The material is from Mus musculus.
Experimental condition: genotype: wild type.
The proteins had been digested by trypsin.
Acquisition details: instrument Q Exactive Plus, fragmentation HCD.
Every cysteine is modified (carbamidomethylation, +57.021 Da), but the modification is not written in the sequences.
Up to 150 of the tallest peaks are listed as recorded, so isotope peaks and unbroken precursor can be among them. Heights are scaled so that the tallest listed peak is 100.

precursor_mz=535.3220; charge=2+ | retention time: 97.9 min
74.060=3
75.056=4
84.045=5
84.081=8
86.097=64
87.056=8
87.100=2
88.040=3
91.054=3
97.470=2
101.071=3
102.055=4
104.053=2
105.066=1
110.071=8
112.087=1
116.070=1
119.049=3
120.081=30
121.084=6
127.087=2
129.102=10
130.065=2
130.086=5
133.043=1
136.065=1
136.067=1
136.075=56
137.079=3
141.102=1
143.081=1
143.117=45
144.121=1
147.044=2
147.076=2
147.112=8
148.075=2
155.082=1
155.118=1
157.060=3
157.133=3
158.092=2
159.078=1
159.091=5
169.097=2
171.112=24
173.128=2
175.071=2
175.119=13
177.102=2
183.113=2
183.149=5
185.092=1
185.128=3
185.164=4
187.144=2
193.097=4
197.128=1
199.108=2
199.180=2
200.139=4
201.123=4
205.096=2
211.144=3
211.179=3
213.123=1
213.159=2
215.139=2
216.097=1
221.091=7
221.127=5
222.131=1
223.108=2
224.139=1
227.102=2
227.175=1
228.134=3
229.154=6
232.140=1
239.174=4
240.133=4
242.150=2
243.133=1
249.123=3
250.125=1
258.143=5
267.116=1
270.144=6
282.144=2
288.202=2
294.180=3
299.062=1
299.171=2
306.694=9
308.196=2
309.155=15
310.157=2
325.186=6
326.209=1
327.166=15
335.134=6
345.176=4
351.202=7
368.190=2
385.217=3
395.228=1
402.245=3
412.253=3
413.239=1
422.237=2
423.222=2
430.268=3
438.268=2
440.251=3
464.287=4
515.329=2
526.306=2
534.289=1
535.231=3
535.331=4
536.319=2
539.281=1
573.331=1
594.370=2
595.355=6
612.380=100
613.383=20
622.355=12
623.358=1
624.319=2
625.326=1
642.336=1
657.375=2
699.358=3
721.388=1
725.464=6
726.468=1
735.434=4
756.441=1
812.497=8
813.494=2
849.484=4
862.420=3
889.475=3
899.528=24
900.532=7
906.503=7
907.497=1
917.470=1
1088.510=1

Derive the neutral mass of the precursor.
(m/z − 1.00728) × 2 = 1068.629 Da.

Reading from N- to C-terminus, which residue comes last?
R, that is, arginine.

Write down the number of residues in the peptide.
Length: 10 residues.

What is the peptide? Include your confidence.
GISSIPINLR
Match confidence: 0.99

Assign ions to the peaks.
612.38 y5+, 86.10 L/I immonium, 143.12 a2+, 171.11 b2+, 899.53 y8+, 613.38 y5+ isotope, 327.17 b4-H2O+, 175.12 y1+, 306.69 y5++, 812.50 y7+, 87.06 N immonium, 900.53 y8+ isotope, 725.46 y6+, 595.36 y5-NH3+, 325.19 int PIN, 183.15 int IP-CO, 258.14 b3+, 345.18 b4+, 200.14 int IN-CO, 201.12 int IS, 240.13 b3-H2O+, 211.14 int IP, 385.22 y3-NH3+, 228.13 int IN, 157.06 int SS-H2O, 440.25 b5-H2O+, 402.25 y3+, 87.10 L/I immonium isotope, 173.13 int IS-CO, 515.33 y4+, 183.11 int IS-H2O, 813.49 y7+ isotope, 438.27 int IPIN, 147.08 int SS-CO, 288.20 y2+, 175.07 int SS, 158.09 y1-NH3+, 144.12 a2+ isotope, 726.47 y6+ isotope, 112.09 R-NH3 immonium
Probable co-eluting peptide: YGNLSALGFK (2+, m/z 535.29): 147.11 y1+, 221.09 b2+, 294.18 y2+, 335.13 b3+, 351.20 y3+, 464.29 y4+, 622.36 y6+, 735.43 y7+, 849.48 y8+, 906.50 y9+